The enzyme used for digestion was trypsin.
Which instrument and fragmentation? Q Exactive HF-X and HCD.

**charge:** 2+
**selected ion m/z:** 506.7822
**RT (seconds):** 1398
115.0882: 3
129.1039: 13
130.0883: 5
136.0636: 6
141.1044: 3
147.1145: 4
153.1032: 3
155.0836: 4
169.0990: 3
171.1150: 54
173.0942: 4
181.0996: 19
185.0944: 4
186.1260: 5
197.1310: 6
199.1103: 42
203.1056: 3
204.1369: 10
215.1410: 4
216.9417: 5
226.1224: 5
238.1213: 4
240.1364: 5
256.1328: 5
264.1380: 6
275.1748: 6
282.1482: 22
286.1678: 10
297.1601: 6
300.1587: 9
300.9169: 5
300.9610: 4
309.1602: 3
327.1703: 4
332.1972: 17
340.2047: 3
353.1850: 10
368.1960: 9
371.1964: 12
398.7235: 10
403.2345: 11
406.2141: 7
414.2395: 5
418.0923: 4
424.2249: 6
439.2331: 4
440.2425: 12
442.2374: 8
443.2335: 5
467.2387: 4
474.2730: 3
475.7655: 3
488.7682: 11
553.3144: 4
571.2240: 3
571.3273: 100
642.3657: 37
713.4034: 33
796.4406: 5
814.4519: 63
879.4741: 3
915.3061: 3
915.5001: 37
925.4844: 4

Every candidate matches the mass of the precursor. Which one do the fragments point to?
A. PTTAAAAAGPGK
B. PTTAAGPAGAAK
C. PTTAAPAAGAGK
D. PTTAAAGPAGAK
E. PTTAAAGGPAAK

C, namely PTTAAPAAGAGK.

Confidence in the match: near certain
What each peak is: 147.1145 is y1 | 204.1369 is y2 | 275.1748 is y3 | 332.1972 is y4 | 403.2345 is y5 | 474.2730 is y6 | 571.3273 is y7 | 286.1678 is y7^2 | 642.3657 is y8 | 713.4034 is y9 | 814.4519 is y10 | 915.5001 is y11 | 199.1103 is b2 | 300.1587 is b3 | 371.1964 is b4 | 442.2374 is b5 | 129.1039 is y1-18 | 130.0883 is y1-17 | 186.1260 is y2-18 | 796.4406 is y10-18 | 398.7235 is y10-18^2 | 181.0996 is b2-18 | 282.1482 is b3-18 | 353.1850 is b4-18 | 424.2249 is b5-18 | 171.1150 is a2 | 414.2395 is a5 | 141.1044 is int(AP-28) | 155.0836 is int(TA-18) | 169.0990 is int(AP) | 173.0942 is int(TA) | 185.0944 is int(TT-18) | 203.1056 is int(TT) | 240.1364 is int(AAP) | 297.1601 is int(PAAG) | 368.1960 is int(PAAGA)